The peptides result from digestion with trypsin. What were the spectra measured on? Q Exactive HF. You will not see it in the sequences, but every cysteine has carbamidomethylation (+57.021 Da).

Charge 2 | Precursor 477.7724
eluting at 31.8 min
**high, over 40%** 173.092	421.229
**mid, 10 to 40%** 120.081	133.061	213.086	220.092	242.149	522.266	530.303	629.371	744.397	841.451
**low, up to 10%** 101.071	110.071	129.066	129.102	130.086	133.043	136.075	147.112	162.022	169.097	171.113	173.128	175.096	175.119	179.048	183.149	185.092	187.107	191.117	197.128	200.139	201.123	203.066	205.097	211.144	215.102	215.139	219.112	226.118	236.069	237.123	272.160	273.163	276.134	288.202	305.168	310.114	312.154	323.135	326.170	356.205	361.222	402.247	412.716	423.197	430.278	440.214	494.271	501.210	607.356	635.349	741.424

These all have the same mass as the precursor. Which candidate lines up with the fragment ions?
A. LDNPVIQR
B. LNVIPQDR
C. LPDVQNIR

Final answer: C, LPDVQNIR. Count of matched b and y ions: 4 for A, 3 for B and 10 for C.

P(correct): 0.99
Assigned peaks: immonium Q (101.071), y1 (175.119), a2 (183.149), b2 (211.144), y2 (288.202), internal PDV (312.154), b3 (326.170), y3 (402.247), y7-17^2 (412.716), y7^2 (421.229), internal PDVQ (440.214), y4 (530.303), y5 (629.371), y6 (744.397), y7 (841.451)